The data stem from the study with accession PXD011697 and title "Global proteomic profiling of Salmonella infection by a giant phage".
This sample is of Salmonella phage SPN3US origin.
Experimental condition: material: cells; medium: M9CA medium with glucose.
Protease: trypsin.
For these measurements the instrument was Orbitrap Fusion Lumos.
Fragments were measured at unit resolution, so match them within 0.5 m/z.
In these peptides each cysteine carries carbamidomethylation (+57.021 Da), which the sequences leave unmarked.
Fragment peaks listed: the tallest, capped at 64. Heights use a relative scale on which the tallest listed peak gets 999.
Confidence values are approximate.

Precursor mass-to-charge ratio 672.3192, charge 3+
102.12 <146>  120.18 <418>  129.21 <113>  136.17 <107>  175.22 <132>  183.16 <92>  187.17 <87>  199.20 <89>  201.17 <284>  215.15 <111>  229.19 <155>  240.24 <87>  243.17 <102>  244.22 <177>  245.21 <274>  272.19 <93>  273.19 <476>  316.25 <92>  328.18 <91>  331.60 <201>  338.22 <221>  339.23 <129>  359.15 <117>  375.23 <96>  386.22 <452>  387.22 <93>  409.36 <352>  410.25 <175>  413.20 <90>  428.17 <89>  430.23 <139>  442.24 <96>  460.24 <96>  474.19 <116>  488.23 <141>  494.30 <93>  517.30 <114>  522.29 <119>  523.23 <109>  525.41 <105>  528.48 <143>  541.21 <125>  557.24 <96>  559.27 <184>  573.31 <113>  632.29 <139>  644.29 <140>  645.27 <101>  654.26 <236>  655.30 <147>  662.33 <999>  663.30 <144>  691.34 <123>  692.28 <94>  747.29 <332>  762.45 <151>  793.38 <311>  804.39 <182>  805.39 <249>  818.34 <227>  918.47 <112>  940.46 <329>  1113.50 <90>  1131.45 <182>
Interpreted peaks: 120.18 [F immonium] | 136.17 [Y immonium] | 175.22 [y1] | 245.21 [a2] | 273.19 [b2] | 386.22 [b3] | 387.22 [b3 isotope] | 474.19 [b8++] | 517.30 [b4] | 632.29 [b5] | 644.29 [y5-H2O] | 662.33 [y5] | 663.30 [y5 isotope] | 747.29 [b6] | 793.38 [y6] | 818.34 [b7] | 940.46 [y7]
Suggested sequence: (+26.02)-VFIMDDAEQFMPNYLR
Assignment confidence: probable, 90%
Precursor error: +1.4 ppm
Intensity explained: 43%
Bonds covered: 11 of 15
Order not fixed by the main ion series: V1-F2, P12-L15